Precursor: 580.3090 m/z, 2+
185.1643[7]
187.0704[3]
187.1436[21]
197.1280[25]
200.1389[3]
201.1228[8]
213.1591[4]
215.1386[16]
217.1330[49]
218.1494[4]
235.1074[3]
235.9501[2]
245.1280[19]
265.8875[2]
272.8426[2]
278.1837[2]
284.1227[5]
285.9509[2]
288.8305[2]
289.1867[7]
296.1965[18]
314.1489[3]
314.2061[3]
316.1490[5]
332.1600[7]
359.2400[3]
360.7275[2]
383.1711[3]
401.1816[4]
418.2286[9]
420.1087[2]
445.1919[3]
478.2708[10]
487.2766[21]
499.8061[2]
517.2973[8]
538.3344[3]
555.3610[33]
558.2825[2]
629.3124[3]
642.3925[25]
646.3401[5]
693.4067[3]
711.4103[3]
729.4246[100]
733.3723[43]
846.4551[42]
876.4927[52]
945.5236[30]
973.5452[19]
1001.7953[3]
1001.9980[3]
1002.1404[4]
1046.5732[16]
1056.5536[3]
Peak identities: 185.1643 [int(VL-CO)], 187.0704 [b2], 197.1280 [int(PV)], 213.1591 [int(VL)], 217.1330 [int(PF-CO)], 235.1074 [int(FS)], 245.1280 [int(PF)], 278.1837 [y5++], 284.1227 [b3], 314.1489 [int(PFS-H2O)], 332.1600 [int(PFS)], 359.2400 [y3], 478.2708 [y9-H2O++], 487.2766 [y9++], 538.3344 [y5-NH3], 555.3610 [y5], 642.3925 [y6], 711.4103 [y7-H2O], 729.4246 [y7], 876.4927 [y8], 973.5452 [y9]
Proposed peptide: DAPFSSPVLAR (99%)
Elemental formula: C52H82N14O16; Source protein: Uncharacterized protein (CT0909, Q8KDY5); Residues: 266-276; Measured neutral mass: 1158.603 Da; Order taken from the database: D1-A2, P7-V8, L9-R11
Looks chimeric with: ITVLSEVEAAK [z=2] - 215.1386 [b2], 218.1494 [y2], 289.1867 [y3], 314.2061 [b3], 418.2286 [y4], 517.2973 [y5], 646.3401 [y6], 733.3723 [y7], 846.4551 [y8], 945.5236 [y9], 1046.5732 [y10]

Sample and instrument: The sample material stems from Chlorobaculum tepidum TLS. The sample: material: whole cell lysate; time: 20 hours post incubation. The digesting enzyme was trypsin. Precursor fragmentation: HCD.